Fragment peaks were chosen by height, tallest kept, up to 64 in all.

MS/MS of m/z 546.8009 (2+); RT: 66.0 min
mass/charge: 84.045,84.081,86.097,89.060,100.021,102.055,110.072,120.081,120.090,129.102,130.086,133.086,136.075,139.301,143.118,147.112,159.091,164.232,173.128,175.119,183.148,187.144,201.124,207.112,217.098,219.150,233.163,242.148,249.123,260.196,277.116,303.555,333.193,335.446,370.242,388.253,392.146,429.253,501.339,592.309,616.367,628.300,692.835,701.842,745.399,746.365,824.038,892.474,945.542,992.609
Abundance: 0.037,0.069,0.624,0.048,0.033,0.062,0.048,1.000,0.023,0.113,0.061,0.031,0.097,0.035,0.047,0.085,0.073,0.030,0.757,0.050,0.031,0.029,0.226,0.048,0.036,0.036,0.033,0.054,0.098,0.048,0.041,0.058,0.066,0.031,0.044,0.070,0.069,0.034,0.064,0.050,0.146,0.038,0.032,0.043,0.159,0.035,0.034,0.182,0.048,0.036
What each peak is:
y1 +K: 147.112
y2 +L: 260.196
y3 +Q: 388.253
y4 +I: 501.339
y5 +D: 616.367
y6 +E: 745.399
y7 +F: 892.474
b2 +SL: 201.124
y1-18: 129.102
y1-17: 130.086
y3-18: 370.242
a2: 173.128
int(IQ): 242.148
int(FE-28): 249.123
int(FE): 277.116
int(FED): 392.146
E-18 immonium: 84.045
K-17 immonium: 84.081
L/I immonium: 86.097
E immonium: 102.055
F immonium: 120.081
Potential peptides:
1. SLFEDIQLK - 99%
Monoisotopic mass: 1091.5863 Da
Mass error: +0.9 ppm
Intensity explained: 76%
Protein match: Ankyrin 3 (ANK3, A0AAA9TB66)
Protein positions: 1742-1750
Residues whose order the peaks leave open: S1-L2

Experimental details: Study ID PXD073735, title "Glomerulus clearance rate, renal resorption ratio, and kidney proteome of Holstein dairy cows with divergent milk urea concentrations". Sample source (organism): Bos taurus. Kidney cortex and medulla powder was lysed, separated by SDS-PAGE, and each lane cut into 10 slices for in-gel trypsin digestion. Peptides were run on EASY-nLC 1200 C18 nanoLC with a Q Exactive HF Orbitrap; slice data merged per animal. Recorded for this sample: strain: German Holstein; material: kidney cortex and medulla; medium: total mixed ration, 15% crude protein. Protease for the digest: trypsin. Spectra were acquired on Q Exactive HF.